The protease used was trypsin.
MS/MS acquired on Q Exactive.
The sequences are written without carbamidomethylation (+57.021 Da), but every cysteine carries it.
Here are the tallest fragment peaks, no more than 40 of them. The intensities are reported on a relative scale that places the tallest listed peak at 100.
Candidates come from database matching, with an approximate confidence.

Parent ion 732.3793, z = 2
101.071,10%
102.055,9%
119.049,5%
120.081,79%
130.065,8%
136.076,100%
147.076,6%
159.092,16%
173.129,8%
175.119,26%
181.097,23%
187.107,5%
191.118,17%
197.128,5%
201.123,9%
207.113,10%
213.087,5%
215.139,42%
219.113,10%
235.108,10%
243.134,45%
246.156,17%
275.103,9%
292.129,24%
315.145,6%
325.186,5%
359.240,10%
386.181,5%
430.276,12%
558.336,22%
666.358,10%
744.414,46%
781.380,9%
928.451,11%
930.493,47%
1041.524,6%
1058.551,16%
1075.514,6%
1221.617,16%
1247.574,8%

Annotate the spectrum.
101.07 Imm-Q
102.06 Imm-E
136.08 Imm-Y
159.09 Imm-W
175.12 y1
215.14 a2
243.13 b2
246.16 y2
292.13 internal YQ
315.15 internal QW
359.24 y3
386.18 internal WQA
430.28 y4
558.34 y5
744.41 y6
930.49 y7
1041.52 y8-NH3
1058.55 y8
1221.62 y9

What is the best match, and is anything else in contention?
LEYQWWQAIAR (firm, 99%)

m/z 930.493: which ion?
You are looking at y7 at m/z 930.493, which corresponds to the last 7 residues (WWQAIAR), charge 1+.